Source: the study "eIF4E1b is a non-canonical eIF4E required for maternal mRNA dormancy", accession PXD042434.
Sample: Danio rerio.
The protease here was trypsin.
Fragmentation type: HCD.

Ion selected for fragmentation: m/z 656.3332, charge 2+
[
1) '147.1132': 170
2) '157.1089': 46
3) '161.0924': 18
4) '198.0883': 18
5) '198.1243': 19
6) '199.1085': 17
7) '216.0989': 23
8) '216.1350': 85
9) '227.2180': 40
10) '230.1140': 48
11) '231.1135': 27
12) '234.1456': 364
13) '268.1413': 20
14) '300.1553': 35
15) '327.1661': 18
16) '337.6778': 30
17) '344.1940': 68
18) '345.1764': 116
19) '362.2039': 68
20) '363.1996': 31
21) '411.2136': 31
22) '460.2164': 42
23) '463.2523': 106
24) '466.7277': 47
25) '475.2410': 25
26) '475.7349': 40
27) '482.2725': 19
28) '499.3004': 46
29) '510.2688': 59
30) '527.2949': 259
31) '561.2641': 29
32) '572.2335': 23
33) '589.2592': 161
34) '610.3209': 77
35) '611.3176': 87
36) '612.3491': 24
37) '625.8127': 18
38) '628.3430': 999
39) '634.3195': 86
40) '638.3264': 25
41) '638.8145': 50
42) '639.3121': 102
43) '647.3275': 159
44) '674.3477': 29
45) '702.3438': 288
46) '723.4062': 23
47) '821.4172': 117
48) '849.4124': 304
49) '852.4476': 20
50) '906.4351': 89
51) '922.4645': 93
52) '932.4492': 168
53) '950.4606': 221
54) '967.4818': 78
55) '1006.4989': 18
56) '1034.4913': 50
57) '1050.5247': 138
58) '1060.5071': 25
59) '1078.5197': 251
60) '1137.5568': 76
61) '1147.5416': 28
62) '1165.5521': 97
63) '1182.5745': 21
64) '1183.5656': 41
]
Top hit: TSRDEIFTQSK - almost certain, 99%
Calculated mass: 1310.6466 Da
Cleavages seen: 8 of 10
Protein match: Myosin-10 isoform X1 (myh10, A0A8M3BA62)
Location: 1707-1717
Observed mass: 1310.652 Da
Stretches of unproven order: T1-R3
Peak annotations:
[
1) '147.1132': 170 [y1]
2) '157.1089': 46 [?]
3) '161.0924': 18 [a2]
4) '198.0883': 18 [int. QS-H2O]
5) '198.1243': 19 [?]
6) '199.1085': 17 [?]
7) '216.0989': 23 [int. QS]
8) '216.1350': 85 [y2-H2O]
9) '227.2180': 40 [?]
10) '230.1140': 48 [int. TQ]
11) '231.1135': 27 [?]
12) '234.1456': 364 [y2]
13) '268.1413': 20 [?]
14) '300.1553': 35 [?]
15) '327.1661': 18 [?]
16) '337.6778': 30 [?]
17) '344.1940': 68 [y3-H2O]
18) '345.1764': 116 [y3-NH3]
19) '362.2039': 68 [y3]
20) '363.1996': 31 [?]
21) '411.2136': 31 [?]
22) '460.2164': 42 [b4]
23) '463.2523': 106 [y4]
24) '466.7277': 47 [b8-H2O^2]
25) '475.2410': 25 [y8-H2O^2]
26) '475.7349': 40 [b8^2]
27) '482.2725': 19 [?]
28) '499.3004': 46 [?]
29) '510.2688': 59 [?]
30) '527.2949': 259 [?]
31) '561.2641': 29 [a5]
32) '572.2335': 23 [b5-NH3]
33) '589.2592': 161 [b5]
34) '610.3209': 77 [y5]
35) '611.3176': 87 [?]
36) '612.3491': 24 [?]
37) '625.8127': 18 [?]
38) '628.3430': 999 [?]
39) '634.3195': 86 [?]
40) '638.3264': 25 [?]
41) '638.8145': 50 [?]
42) '639.3121': 102 [?]
43) '647.3275': 159 [precursor-H2O^2]
44) '674.3477': 29 [a6]
45) '702.3438': 288 [b6]
46) '723.4062': 23 [y6]
47) '821.4172': 117 [a7]
48) '849.4124': 304 [b7]
49) '852.4476': 20 [y7]
50) '906.4351': 89 [?]
51) '922.4645': 93 [a8]
52) '932.4492': 168 [b8-H2O]
53) '950.4606': 221 [b8]
54) '967.4818': 78 [y8]
55) '1006.4989': 18 [?]
56) '1034.4913': 50 [?]
57) '1050.5247': 138 [a9]
58) '1060.5071': 25 [b9-H2O]
59) '1078.5197': 251 [b9]
60) '1137.5568': 76 [a10]
61) '1147.5416': 28 [b10-H2O]
62) '1165.5521': 97 [b10]
63) '1182.5745': 21 [?]
64) '1183.5656': 41 [?]
]